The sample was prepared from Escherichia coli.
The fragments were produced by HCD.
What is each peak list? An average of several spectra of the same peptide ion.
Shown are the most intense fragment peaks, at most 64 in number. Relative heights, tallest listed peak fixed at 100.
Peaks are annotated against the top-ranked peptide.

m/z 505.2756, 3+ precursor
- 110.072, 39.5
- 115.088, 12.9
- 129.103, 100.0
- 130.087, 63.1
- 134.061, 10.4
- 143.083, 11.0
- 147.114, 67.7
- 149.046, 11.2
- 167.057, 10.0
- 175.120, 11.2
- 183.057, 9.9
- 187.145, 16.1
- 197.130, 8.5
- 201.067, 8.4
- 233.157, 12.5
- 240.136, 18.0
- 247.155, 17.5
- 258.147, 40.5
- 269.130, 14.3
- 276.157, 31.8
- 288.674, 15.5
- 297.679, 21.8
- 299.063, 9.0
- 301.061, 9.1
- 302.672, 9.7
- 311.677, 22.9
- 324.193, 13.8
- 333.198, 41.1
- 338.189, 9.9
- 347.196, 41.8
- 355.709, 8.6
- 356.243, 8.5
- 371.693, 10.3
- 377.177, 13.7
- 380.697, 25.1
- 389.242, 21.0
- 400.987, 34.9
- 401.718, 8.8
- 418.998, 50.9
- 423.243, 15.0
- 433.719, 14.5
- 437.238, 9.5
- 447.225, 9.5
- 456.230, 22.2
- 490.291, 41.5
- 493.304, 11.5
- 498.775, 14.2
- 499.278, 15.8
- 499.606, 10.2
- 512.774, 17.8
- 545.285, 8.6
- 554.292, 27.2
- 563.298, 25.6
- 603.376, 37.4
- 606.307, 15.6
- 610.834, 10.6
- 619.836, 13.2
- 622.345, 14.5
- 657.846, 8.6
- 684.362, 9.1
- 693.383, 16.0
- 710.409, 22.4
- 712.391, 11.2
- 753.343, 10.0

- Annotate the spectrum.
  y1 at 147.114, y2 at 276.157, y3 at 389.242, y4 at 490.291, y5 at 603.376, y10²⁺ at 657.846, b3 at 356.243, b4 at 493.304, b4²⁺ at 247.155, b5 at 622.345, b5²⁺ at 311.677, b6 at 693.383, b6²⁺ at 347.196, b7²⁺ at 456.230, b8²⁺ at 512.774, b9²⁺ at 563.298, b10²⁺ at 619.836, b11²⁺ at 684.362, y1-H2O at 129.103, y1-NH3 at 130.087, y2-H2O at 258.147, b5-H2O²⁺ at 302.672, b6-H2O²⁺ at 338.189, b7-H2O²⁺ at 447.225, b9-H2O²⁺ at 554.292, b10-H2O²⁺ at 610.834, precursor-H2O³⁺ at 499.278, precursor-NH3³⁺ at 499.606, immonium H at 110.072

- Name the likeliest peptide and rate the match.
  #1 AKRHEAW(+31.99)ITLEK | almost certain, 99%